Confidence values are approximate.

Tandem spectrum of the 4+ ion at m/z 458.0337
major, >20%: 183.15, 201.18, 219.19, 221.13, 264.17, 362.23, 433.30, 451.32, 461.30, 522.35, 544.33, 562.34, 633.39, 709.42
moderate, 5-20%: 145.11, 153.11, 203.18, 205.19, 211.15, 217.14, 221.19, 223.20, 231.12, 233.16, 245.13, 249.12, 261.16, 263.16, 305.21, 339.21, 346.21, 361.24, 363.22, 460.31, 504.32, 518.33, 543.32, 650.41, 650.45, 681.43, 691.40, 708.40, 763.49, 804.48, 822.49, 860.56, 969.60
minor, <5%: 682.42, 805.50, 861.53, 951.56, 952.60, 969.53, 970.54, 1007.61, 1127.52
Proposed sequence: [iTRAQ8plex]-GVTFLFPIQAK[iTRAQ8plex]
Confidence: 99%
Mods: an iTRAQ 8-plex tag on the N-terminus and an iTRAQ 8-plex tag on K11; Chemical formula: C74[13C]14H141N19[15N]2O20; Calculated mass: 1828.1072 Da; Precursor mass error: -0.8 ppm; Bonds covered: 10 of 10; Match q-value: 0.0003; Protein: Nucleolar RNA helicase 2 (DDX21, Q9NR30); Measured neutral mass: 1828.106 Da; Order not shown by the fragments: none
Peak labels:
451.32 y1
522.35 y2
650.41 y3
763.49 y4
860.56 y5
1007.61 y6
504.32 y6(2+)
362.23 b1
461.30 b2
562.34 b3
709.42 b4
822.49 b5
633.39 y3-17
544.33 b3-18
691.40 b4-18
804.48 b5-18
951.56 b6-18
433.30 a2
233.16 FL-28 internal
245.13 FP internal
249.12 TF internal
261.16 FL internal
305.21 intact tag

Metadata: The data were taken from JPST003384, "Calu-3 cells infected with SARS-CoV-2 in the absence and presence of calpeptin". Species sampled: Homo sapiens. Cleaved with trypsin. Mass spectrometer: TripleTOF 5600.